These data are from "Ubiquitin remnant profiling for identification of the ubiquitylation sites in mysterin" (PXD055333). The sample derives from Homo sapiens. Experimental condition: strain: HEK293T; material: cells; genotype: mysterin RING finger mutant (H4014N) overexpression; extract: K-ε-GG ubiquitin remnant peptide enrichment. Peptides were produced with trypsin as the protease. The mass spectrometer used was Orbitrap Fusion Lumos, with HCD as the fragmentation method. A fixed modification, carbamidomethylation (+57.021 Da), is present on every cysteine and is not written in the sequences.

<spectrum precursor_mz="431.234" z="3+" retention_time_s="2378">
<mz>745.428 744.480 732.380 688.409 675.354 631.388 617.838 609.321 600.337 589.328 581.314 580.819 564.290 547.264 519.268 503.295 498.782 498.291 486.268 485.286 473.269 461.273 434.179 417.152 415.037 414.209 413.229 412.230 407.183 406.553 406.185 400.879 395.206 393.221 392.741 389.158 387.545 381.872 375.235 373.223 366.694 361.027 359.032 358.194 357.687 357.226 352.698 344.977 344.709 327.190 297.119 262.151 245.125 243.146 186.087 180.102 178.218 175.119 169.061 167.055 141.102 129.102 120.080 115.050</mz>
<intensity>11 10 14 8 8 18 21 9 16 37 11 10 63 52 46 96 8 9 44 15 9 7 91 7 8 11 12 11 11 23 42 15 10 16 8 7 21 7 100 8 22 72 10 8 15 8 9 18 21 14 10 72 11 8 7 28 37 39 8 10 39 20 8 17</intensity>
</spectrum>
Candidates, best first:
1. (-17.03)-QGQHIK(+114.04)QLSR - 99%
Mods: cyclisation to pyroglutamate on the N-terminus and a diglycine remnant of ubiquitin on K6; Calculated mass: 1290.6793 Da; Backbone bonds with an ion: 8 of 9; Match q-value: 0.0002; Protein: Insulin-like growth factor 2 mRNA-binding protein 3 (IGF2BP3, O00425); Position in protein: 424-433; Precursor neutral mass: 1290.680 Da; Order not fixed by the main ion series: Q1-G2
Peak labels: 175.119 is y1 | 262.151 is y2 | 375.235 is y3 | 503.295 is y4 | 745.428 is y5 | 373.223 is y5++ | 498.291 is y7++ | 169.061 is b2 | 297.119 is b3 | 434.179 is b4 | 547.264 is b5 | 395.206 is b6++ | 245.125 is y2-NH3 | 357.226 is y3-H2O | 485.286 is y4-H2O | 486.268 is y4-NH3 | 243.146 is y4-H2O++ | 417.152 is b4-NH3 | 406.185 is a4 | 519.268 is a5 | 186.087 is int(GQ)